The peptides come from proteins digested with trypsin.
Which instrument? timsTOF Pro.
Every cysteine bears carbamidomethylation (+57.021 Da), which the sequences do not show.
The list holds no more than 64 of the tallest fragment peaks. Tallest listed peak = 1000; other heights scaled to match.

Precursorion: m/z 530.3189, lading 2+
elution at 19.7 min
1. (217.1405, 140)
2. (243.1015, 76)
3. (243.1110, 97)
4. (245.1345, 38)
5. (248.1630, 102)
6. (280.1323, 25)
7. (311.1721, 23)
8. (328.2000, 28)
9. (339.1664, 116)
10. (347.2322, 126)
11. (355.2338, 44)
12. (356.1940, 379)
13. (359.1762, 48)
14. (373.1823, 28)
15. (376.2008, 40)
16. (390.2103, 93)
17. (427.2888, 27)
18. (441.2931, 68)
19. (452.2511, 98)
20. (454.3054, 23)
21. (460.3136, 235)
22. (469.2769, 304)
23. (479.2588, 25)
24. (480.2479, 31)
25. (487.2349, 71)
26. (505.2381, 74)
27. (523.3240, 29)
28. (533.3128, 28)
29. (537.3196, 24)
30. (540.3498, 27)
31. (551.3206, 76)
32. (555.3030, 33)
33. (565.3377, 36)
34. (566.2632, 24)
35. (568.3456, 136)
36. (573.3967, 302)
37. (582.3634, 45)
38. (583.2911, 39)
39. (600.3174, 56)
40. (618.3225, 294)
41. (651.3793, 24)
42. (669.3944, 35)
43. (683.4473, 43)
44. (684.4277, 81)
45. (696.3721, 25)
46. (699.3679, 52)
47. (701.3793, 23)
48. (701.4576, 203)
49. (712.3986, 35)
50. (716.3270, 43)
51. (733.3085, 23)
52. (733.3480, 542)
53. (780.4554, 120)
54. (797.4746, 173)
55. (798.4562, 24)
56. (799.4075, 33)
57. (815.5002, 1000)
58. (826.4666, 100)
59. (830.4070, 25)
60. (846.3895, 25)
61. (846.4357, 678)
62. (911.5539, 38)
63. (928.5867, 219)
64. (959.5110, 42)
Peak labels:
248.1630  y2+
347.2322  y3+
460.3136  y4+
573.3967  y5+
701.4576  y6+
815.5002  y7+
928.5867  y8+
245.1345  b2+
359.1762  b3+
487.2349  b4+
600.3174  b5+
683.4473  y6-H2O+
684.4277  y6-NH3+
911.5539  y8-NH3+
583.2911  b5-NH3+
696.3721  b6-NH3+
217.1405  a2+
243.1110  internal NQ
355.2338  internal QLL
356.1940  internal INQ
454.3054  internal QLLV
469.2769  internal INQL
Ranked matches:
1. MINQLLVTK, 99%
Explained intensity: 51% | Bonds covered: 7 of 8 | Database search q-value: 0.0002 | Order not fixed by the main ion series: T8-K9
Likely co-fragmented peptide: TLLDIDNTR (2+, m/z 530.79): y3+ 390.2103, y4+ 505.2381, y5+ 618.3225, y6+ 733.3480, y7+ 846.4357